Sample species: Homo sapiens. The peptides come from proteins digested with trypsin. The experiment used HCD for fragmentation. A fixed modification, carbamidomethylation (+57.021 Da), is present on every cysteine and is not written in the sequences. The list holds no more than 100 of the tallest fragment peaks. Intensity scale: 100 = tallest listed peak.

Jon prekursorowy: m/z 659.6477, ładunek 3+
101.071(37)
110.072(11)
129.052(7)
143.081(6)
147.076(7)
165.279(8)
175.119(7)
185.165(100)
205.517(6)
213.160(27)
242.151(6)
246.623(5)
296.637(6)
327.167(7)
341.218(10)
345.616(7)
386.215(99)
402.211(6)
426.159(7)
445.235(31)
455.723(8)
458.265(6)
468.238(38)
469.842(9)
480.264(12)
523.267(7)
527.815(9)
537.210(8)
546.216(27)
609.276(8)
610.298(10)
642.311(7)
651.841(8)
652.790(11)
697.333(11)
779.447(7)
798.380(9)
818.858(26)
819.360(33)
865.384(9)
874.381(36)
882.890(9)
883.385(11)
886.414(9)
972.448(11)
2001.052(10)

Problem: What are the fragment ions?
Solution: immonium Q at 101.071, immonium H at 110.072, y1 at 175.119, a2 at 185.165, b2 at 213.160, int IQ at 242.151, b3 at 341.218, y4 at 386.215, b5-NH3 at 468.238, y5 at 523.267, y13 2+ at 609.276, y6 at 610.298, y14 2+ at 652.790, y7 at 697.333, y8 at 798.380, y18 2+ at 818.858, y18 2+ 13C at 819.360, y19-NH3 2+ at 874.381, y19 2+ at 882.890, y19 2+ 13C at 883.385, y10 at 972.448

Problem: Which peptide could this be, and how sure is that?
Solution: VIQGSSTSSSASSTSSHPGGR - 99%

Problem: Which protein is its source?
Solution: Disco-interacting protein 2 homolog A (DIP2A, Q14689), residues 170 to 190.

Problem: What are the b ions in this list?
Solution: b2 and b3.

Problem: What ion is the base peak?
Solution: Identity of m/z 185.165: a2 - the first 2 residues (VI), charge 1+, minus CO.